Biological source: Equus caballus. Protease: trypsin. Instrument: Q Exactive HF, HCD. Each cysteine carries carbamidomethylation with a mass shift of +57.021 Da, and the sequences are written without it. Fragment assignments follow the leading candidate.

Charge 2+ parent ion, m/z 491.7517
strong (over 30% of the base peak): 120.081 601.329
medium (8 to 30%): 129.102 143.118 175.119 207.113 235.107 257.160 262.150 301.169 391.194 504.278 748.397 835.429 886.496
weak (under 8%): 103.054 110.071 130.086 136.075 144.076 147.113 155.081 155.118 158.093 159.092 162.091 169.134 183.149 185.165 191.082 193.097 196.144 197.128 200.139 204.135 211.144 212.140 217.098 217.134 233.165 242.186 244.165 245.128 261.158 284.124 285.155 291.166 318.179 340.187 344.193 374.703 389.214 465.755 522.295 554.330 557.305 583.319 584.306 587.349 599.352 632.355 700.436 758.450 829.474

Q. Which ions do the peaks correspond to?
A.
120.081,imm F
601.329,y5+
301.169,y5++
207.113,a2+
262.150,y2+
748.397,y6+
504.278,y4+
835.429,y7+
175.119,y1+
235.107,b2+
391.194,y3+
183.149,int(PL-CO)
217.098,b2-H2O+
211.144,int(PL)
245.128,int(FP)
217.134,int(FP-CO)
584.306,y5-NH3+
340.187,int(PLE)
158.093,y1-NH3+
374.703,y6++
583.319,y5-H2O+

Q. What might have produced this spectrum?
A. FSFPLESR
P(correct): 99%

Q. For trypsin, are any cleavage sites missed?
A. None present.

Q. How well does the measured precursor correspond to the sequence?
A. Against the calculated m/z of 491.7533, the error is -3.2 ppm.

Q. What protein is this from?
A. MYB binding protein 1a (MYBBP1A, A0A9L0STM6), residues 747 to 754.

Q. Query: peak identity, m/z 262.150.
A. Peak m/z 262.150 -> y2+: the last 2 residues (SR), charge 1+.